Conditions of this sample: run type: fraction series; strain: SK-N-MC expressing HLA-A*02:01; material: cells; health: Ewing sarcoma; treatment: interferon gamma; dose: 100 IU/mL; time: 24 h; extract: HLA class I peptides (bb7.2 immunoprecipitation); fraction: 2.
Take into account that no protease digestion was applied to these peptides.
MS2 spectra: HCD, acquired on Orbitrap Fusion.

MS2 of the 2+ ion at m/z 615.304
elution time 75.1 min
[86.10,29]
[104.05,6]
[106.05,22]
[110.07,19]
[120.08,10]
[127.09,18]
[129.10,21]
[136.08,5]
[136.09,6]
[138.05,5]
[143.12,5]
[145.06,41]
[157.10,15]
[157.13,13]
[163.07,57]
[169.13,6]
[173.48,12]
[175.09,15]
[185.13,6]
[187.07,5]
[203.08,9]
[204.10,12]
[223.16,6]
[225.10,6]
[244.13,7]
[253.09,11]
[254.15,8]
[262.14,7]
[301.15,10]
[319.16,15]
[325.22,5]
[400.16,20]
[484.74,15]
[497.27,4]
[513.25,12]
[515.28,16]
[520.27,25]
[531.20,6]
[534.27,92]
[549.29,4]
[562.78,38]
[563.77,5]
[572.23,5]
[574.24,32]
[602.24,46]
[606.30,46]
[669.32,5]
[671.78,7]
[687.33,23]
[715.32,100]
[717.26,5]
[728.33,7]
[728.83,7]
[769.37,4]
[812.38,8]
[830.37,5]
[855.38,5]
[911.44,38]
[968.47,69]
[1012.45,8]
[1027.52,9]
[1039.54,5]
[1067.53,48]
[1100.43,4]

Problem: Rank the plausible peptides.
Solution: AMFDHIPVGVGS
Certainty: near certain

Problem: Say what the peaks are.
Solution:
m/z 86.10: immonium L/I
m/z 104.05: immonium M
m/z 106.05: y1
m/z 110.07: immonium H
m/z 120.08: immonium F
m/z 129.10: int(VG-CO)
m/z 145.06: y2-H2O
m/z 157.10: int(VG)
m/z 163.07: y2
m/z 175.09: a2
m/z 203.08: b2
m/z 225.10: int(DH-CO)
m/z 244.13: y3-H2O
m/z 253.09: int(DH)
m/z 254.15: int(PVG)
m/z 262.14: y3
m/z 301.15: y4-H2O
m/z 319.16: y4
m/z 400.16: int(FDH)
m/z 484.74: b9^2
m/z 497.27: y6-H2O
m/z 513.25: int(FDHI)
m/z 515.28: y6
m/z 531.20: int(MFDH)
m/z 534.27: b10^2
m/z 562.78: b11^2
m/z 574.24: a5
m/z 602.24: b5
m/z 606.30: parent-H2O^2
m/z 687.33: a6
m/z 715.32: b6
m/z 812.38: b7
m/z 911.44: b8
m/z 968.47: b9
m/z 1027.52: y10
m/z 1039.54: a10
m/z 1067.53: b10

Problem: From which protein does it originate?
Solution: RNA-splicing ligase RtcB homolog (RTCB, Q9Y3I0), residues 146 to 157.

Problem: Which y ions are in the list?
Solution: y1, y2, y3, y4, y6 and y10.

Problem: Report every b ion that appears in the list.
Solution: b2, b5, b6, b7, b8, b9, b10 and b11.